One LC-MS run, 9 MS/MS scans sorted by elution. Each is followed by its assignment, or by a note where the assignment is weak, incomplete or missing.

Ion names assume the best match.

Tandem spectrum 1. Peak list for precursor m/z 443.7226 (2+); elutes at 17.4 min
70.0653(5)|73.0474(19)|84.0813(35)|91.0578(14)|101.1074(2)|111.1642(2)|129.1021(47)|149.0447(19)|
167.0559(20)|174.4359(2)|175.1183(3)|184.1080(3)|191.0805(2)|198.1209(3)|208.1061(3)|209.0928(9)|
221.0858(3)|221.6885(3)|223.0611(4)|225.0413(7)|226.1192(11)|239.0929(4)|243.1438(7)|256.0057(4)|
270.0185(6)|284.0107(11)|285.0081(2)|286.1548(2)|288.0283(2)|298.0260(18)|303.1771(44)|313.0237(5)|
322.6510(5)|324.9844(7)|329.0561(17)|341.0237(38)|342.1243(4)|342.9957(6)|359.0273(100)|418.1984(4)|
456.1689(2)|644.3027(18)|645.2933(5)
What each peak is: y1 +R at 175.1183; y2 +Q at 303.1771; y3 +D at 418.1984; y5 +PE at 644.3027; y5++ at 322.6510; b2 +KN at 243.1438; y2-NH3 at 286.1548; b2-NH3 at 226.1192; a1 at 101.1074; imm P at 70.0653; imm K-NH3 at 84.0813
Rank 1: KNPEDQR
Certainty: 98%
Also possible: -
Bonds covered: 4 of 6 | Protein: Lysine--tRNA ligase (lysS, Q04LI2)

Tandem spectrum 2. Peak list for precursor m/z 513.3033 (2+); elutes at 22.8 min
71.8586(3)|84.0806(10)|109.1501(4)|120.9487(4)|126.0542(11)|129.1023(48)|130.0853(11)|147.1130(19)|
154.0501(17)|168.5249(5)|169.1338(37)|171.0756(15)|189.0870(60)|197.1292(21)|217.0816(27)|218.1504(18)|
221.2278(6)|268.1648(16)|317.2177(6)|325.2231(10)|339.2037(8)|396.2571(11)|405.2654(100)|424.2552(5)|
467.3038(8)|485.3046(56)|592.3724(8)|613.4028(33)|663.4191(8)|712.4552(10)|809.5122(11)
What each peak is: y1 +K at 147.1130; y2 +A at 218.1504; y3 +V at 317.2177; y5 +PA at 485.3046; y6 +K at 613.4028; y8++ +PV at 405.2654; b2 +SE at 217.0816; y1-H2O at 129.1023; y1-NH3 at 130.0853; a2 at 189.0870; PV-CO internal at 169.1338; PV internal at 197.1292; PAV internal at 268.1648; PVK internal at 325.2231; PAVA internal at 339.2037; VKPA internal at 396.2571; imm K-NH3 at 84.0806
Rank 1: SEPVKPAVAK
Certainty: 99%
Also possible: -
Bonds covered: 6 of 9 | Protein: Translation initiation factor IF-2 (infB, Q97S57)

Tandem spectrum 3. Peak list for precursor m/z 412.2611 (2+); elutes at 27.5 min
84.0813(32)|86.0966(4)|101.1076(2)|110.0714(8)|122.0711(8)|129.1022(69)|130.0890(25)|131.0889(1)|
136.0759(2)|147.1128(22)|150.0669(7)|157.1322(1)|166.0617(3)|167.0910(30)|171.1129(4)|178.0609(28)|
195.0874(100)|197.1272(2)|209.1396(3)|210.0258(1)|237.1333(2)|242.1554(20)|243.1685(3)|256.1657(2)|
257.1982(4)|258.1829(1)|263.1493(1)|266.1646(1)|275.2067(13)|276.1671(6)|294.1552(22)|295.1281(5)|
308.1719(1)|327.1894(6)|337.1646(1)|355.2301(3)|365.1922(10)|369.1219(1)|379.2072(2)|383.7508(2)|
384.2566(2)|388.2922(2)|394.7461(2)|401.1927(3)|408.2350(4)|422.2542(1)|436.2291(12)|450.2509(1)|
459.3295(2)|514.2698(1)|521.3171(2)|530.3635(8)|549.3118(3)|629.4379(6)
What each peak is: y1 +K at 147.1128; y2 +K at 275.2067; y3 +L at 388.2922; y4 +A at 459.3295; y5 +A at 530.3635; y6 +V at 629.4379; y7++ +H at 383.7508; b2 +GH at 195.0874; b3 +V at 294.1552; b4 +A at 365.1922; b5 +A at 436.2291; b6 +L at 549.3118; y1-H2O at 129.1022; y2-H2O at 257.1982; y2-NH3 at 258.1829; a2 at 167.0910; a3 at 266.1646; a5 at 408.2350; a6 at 521.3171; VA internal at 171.1129; HV-CO internal at 209.1396; HV internal at 237.1333; AAL internal at 256.1657; HVA internal at 308.1719; HVAA internal at 379.2072; AALK internal at 384.2566; imm K-NH3 at 84.0813; imm L/I at 86.0966; imm K at 101.1076; imm H at 110.0714
Rank 1: GHVAALKK
Certainty: 99%
Also possible: -
Bonds covered: 7 of 7 | Protein: UDP-glucose 4-epimerase (galE-1, A0A0H2ZN75)

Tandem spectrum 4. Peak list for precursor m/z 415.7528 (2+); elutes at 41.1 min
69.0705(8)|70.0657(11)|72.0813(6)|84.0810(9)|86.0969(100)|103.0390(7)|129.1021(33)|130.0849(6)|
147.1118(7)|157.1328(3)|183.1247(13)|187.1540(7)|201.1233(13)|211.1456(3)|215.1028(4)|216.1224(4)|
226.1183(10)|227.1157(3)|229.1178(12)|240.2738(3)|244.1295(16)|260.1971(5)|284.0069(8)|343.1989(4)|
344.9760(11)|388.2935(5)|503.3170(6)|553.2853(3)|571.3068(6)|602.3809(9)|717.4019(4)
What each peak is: y1 +K at 147.1118; y2 +I at 260.1971; y3 +K at 388.2935; y4 +D at 503.3170; y5 +V at 602.3809; y6 +D at 717.4019; b2 +ID at 229.1178; b5 +VDK at 571.3068; y1-H2O at 129.1021; y1-NH3 at 130.0849; a2 at 201.1233; DV internal at 215.1028; DK internal at 244.1295; VDK internal at 343.1989; imm V at 72.0813; imm K-NH3 at 84.0810; imm L/I at 86.0969
Rank 1: IDVDKIK
Certainty: 98%
Also possible: -
Bonds covered: 6 of 6

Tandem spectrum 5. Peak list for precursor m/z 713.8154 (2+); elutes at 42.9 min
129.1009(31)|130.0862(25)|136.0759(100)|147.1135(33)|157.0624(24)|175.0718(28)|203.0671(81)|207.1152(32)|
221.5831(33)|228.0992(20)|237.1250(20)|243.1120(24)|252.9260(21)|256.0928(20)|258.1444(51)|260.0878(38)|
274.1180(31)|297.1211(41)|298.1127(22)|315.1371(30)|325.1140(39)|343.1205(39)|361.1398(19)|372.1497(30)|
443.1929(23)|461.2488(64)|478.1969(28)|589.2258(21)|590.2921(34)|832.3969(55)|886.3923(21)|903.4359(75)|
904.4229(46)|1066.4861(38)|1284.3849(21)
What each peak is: y1 +K at 147.1135; y3 +WQ at 461.2488; y4 +E at 590.2921; y6 +NQ at 832.3969; y7 +A at 903.4359; y8 +Y at 1066.4861; b2 +SD at 203.0671; b3 +G at 260.0878; b4 +T at 361.1398; y1-H2O at 129.1009; y1-NH3 at 130.0862; y2-NH3 at 258.1444; b4-H2O at 343.1205; a2 at 175.0718; NQE internal at 372.1497; ANQE internal at 443.1929; imm Y at 136.0759
Rank 1: SDGTYANQEWQK
Certainty: 99%
Also possible: -
Bonds covered: 8 of 11 | Protein: 1,4-beta-N-acetylmuramidase, putative (lytC, A0A0H2ZNC0)

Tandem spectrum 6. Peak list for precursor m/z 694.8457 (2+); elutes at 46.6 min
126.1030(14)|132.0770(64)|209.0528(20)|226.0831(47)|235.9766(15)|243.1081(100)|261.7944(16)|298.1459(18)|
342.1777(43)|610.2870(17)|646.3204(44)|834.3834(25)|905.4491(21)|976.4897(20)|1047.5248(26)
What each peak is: y6 at 646.3204; y9 +ATS at 905.4491; y10 +A at 976.4897; y11 +A at 1047.5248; b2 +NQ at 243.1081; b3 +V at 342.1777; b2-NH3 at 226.0831
Rank 1: NQVAAATSPAEAMK
Certainty: 90%
Also possible: -
Bonds covered: 5 of 13 | Protein: LemA protein (lemA, A0A0H2ZNX9)

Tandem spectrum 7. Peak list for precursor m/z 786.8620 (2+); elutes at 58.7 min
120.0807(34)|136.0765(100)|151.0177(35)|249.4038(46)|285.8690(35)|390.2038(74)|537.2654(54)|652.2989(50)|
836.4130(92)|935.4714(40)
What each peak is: y3 +NEK at 390.2038; y4 +F at 537.2654; y5 +D at 652.2989; y7 +AI at 836.4130; y8 +V at 935.4714; imm F at 120.0807; imm Y at 136.0765
Rank 1: YGQSDSVAIDFNEK
Certainty: 90%
Also possible: -
Bonds covered: 5 of 13 | Protein: Transcription termination/antitermination protein NusA (nusA, A0A0H2ZL13)

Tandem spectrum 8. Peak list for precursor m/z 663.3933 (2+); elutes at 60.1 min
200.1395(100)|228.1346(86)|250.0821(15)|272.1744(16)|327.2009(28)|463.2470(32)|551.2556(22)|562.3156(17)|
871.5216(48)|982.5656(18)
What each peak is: y5 at 463.2470; y6 +V at 562.3156; y9 +PIV at 871.5216; b2 +NL at 228.1346; b3 +V at 327.2009; a2 at 200.1395
Rank 1: NLVQPIVVGTGTK
Certainty: 45%
Also possible: NIVQPIVVGTGTK, probability 45%
Leucine and isoleucine cannot be told apart here.

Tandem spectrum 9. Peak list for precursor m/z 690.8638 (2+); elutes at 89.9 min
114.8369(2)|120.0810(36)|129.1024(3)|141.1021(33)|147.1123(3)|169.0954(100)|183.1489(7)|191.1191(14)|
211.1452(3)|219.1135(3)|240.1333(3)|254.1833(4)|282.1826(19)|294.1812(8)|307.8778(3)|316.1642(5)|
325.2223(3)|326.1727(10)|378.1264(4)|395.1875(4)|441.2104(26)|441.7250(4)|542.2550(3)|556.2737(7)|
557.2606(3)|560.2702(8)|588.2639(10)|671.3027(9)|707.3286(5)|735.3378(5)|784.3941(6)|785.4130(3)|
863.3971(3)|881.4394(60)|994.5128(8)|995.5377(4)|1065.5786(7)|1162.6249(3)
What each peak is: y1 +K at 147.1123; y2 +F at 294.1812; y4 +DF at 556.2737; y5 +D at 671.3027; y6 +L at 784.3941; y7 +P at 881.4394; y8 +L at 994.5128; y9 +A at 1065.5786; y10 +P at 1162.6249; b2 +FA at 219.1135; b3 +P at 316.1642; y1-H2O at 129.1024; a2 at 191.1191; APA internal at 240.1333; PAL internal at 282.1826; PLD internal at 326.1727; DDF internal at 378.1264; PLDDF internal at 588.2639; PLDDFF internal at 735.3378; imm F at 120.0810
Rank 1: FAPALPLDDFFK
Certainty: 99%
Also possible: -
Bonds covered: 9 of 11 | Protein: Endopeptidase O (pepO, A0A0H2ZQ35)

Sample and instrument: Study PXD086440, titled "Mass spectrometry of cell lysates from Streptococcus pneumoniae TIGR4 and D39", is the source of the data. Species in the dataset: Streptococcus pneumoniae TIGR4 and Streptococcus pneumoniae D39. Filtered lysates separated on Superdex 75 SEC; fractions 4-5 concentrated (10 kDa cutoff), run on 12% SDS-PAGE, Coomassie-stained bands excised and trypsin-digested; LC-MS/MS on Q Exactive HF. Cleavage enzyme: trypsin. Acquired on Q Exactive HF.